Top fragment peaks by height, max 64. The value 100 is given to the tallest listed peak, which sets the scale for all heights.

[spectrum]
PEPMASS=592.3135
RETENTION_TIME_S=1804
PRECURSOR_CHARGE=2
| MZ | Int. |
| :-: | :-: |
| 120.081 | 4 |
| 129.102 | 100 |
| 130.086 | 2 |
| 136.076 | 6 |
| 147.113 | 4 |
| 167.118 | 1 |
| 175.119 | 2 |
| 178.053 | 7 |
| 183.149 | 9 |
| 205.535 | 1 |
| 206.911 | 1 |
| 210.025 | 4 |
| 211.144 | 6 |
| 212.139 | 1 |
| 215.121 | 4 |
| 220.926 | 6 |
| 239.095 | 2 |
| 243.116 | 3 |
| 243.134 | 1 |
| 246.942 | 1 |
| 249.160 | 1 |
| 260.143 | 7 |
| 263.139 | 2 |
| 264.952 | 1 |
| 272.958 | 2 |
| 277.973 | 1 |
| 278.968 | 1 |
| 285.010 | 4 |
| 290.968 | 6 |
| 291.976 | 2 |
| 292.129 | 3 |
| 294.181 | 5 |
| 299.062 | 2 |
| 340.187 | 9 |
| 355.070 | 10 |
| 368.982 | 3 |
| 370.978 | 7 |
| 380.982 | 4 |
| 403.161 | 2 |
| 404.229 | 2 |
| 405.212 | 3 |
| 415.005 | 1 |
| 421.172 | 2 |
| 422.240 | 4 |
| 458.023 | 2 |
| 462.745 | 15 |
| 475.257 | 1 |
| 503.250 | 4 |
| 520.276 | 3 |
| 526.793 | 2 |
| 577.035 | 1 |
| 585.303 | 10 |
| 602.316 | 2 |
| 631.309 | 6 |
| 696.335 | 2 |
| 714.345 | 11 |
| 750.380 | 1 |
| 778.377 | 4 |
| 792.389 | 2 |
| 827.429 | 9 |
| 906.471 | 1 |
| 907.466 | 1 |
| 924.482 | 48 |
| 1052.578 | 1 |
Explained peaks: 147.11 -> y1+; 294.18 -> y2+; 422.24 -> y3+; 585.30 -> y4+; 714.35 -> y5+; 827.43 -> y6+; 924.48 -> y7+; 462.75 -> y7++; 1052.58 -> y8+; 526.79 -> y8++; 260.14 -> b2+; 129.10 -> y1-H2O+; 130.09 -> y1-NH3+; 404.23 -> y3-H2O+; 405.21 -> y3-NH3+; 696.34 -> y5-H2O+; 906.47 -> y7-H2O+; 243.12 -> b2-NH3+; 340.19 -> PLE internal; 403.16 -> EYQ-H2O internal; 421.17 -> EYQ internal; 503.25 -> PLEY internal; 631.31 -> PLEYQ internal; 778.38 -> PLEYQF internal; 120.08 -> immonium F; 136.08 -> immonium Y; 907.47 -> y7-H2O+ 13C
Candidate: MKPLEYQFK, probability 99%
Error: +1.5 ppm; Matched intensity: 71%; Taxon: Homo sapiens; Order not shown by the fragments: none

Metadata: The material is from Homo sapiens. Experimental condition: material: oocyte (single cell); time: metaphase II; treatment: in vitro maturation. Digestion of the proteins employed trypsin. MS instrument: Q Exactive HF | fragmentation: HCD.